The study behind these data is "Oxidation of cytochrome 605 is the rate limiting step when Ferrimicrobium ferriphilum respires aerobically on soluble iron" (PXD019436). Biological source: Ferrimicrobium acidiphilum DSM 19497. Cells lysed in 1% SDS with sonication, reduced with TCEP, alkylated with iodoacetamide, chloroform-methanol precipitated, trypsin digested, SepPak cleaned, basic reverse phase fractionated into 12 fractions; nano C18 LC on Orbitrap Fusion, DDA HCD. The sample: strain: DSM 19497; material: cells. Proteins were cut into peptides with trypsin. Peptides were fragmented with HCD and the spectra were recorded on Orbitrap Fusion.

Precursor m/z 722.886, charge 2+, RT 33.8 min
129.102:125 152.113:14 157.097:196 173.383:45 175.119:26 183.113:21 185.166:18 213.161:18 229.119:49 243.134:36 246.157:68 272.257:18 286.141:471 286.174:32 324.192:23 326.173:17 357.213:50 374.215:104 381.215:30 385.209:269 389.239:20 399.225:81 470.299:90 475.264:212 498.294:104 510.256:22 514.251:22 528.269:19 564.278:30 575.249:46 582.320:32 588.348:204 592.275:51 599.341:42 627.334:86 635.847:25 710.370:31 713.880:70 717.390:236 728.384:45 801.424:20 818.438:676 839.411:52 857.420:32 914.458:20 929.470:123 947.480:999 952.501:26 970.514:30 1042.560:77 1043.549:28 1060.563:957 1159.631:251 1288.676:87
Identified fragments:
* 175.119 = y1
* 246.157 = y2
* 374.215 = y3
* 475.264 = y4
* 588.348 = y5
* 717.390 = y6
* 818.438 = y7
* 947.480 = y8
* 1060.563 = y9
* 1159.631 = y10
* 1288.676 = y11
* 157.097 = b2
* 286.141 = b3
* 385.209 = b4
* 498.294 = b5
* 627.334 = b6
* 728.384 = b7
* 857.420 = b8
* 970.514 = b9
* 929.470 = y8-H2O
* 1042.560 = y9-H2O
* 710.370 = b7-H2O
* 839.411 = b8-H2O
* 952.501 = b9-H2O
* 129.102 = a2
* 357.213 = a4
* 470.299 = a5
* 599.341 = a6
* 713.880 = parent-H2O^2
* 185.166 = VL-CO internal
* 213.161 = VL internal
* 229.119 = VE internal
* 243.134 = LE internal
ID: GVEVLETQ(deam)LTQAR
Match confidence: very strong, 99%
Mods: deamidation on Q8; Molecular formula: C61H105N17O23; Monoisotopic mass: 1443.7569 Da; Matched intensity: 90%; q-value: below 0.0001; From protein: Cell wall synthesis protein Wag31 (divIVA, A0A0D8FTM7); Protein positions: 38-50; Organism: Ferrimicrobium acidiphilum